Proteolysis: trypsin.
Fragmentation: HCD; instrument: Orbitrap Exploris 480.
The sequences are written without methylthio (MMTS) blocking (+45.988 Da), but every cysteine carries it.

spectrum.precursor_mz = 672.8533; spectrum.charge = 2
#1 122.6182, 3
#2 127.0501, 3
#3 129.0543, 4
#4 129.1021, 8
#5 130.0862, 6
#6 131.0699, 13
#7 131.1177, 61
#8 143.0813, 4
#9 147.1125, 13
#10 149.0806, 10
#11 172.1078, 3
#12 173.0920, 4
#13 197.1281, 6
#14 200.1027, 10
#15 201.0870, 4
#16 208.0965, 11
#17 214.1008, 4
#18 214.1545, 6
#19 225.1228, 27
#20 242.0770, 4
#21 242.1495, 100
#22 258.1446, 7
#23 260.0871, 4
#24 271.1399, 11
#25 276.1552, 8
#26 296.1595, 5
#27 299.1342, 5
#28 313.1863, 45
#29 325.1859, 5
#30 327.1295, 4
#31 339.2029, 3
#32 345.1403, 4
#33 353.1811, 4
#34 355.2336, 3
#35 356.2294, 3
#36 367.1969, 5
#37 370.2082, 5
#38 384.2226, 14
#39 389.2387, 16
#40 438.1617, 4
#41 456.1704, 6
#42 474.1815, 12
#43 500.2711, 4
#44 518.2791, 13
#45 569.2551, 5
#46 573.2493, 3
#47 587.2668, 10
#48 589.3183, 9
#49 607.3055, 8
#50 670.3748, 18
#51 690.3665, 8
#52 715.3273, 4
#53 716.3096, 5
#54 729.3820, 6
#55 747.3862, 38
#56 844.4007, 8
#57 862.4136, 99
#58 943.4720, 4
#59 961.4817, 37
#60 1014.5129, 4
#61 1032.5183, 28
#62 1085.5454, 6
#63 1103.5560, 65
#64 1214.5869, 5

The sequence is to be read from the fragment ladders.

With m/z 672.8533 and charge 2+, the precursor has a neutral mass of 1343.692 Da.

y ions read from the C-terminal end; the starting point is water plus a proton (19.018):
y1 147.1125: +128.0947 = K
y2 276.1552: +129.0427 = E
y3 389.2387: +113.0835 = L/I
y4 518.2791: +129.0404 = E
y5 589.3183: +71.0392 = A
y6 690.3665: +101.0482 = T
y7 747.3862: +57.0197 = G
y8 862.4136: +115.0274 = perhaps D
y9 961.4817: +99.0681 = V
y10 1032.5183: +71.0366 = A
y11 1103.5560: +71.0377 = A
Last y ion to MH+: 241.14 = perhaps L/I + Q (order unknown)

The b-ion series, read from the N-terminus, with a start of 1.007 (one proton):
b2 242.1495: +241.1422 = perhaps L/I + Q (order unknown)
b3 313.1863: +71.0368 = A
b4 384.2226: +71.0363 = A

These steps get as far as [gap 241.1422]AAV[gap 115.0274]GTAELEK, leaving the gaps open. Read L as L or I.

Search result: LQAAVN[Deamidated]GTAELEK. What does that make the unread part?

The gap of 241.1422 is LQ, calculated 241.143.
The gap of 115.0274 is N[Deamidated], calculated 115.027.
Calculated mass 1343.693 Da; observed 1343.692 Da.

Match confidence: 99%
Explained peaks:
129.1021 → y1-H2O
130.0862 → y1-NH3
143.0813 → AA internal
147.1125 → y1
172.1078 → QA-CO internal
173.0920 → TA internal
200.1027 → QA internal
201.0870 → AE internal
214.1545 → a2
225.1228 → b2-NH3
242.1495 → b2
258.1446 → y2-H2O
271.1399 → QAA internal
276.1552 → y2
296.1595 → b3-NH3
313.1863 → b3
345.1403 → N[Deamidated]GTA internal
356.2294 → a4
367.1969 → b4-NH3
370.2082 → QAAV internal
384.2226 → b4
389.2387 → y3
500.2711 → y4-H2O
518.2791 → y4
589.3183 → y5
607.3055 → y12-H2O²⁺
690.3665 → y6
729.3820 → y7-H2O
747.3862 → y7
844.4007 → y8-H2O
862.4136 → y8
943.4720 → y9-H2O
961.4817 → y9
1014.5129 → y10-H2O
1032.5183 → y10
1085.5454 → y11-H2O
1103.5560 → y11
1214.5869 → y12-NH3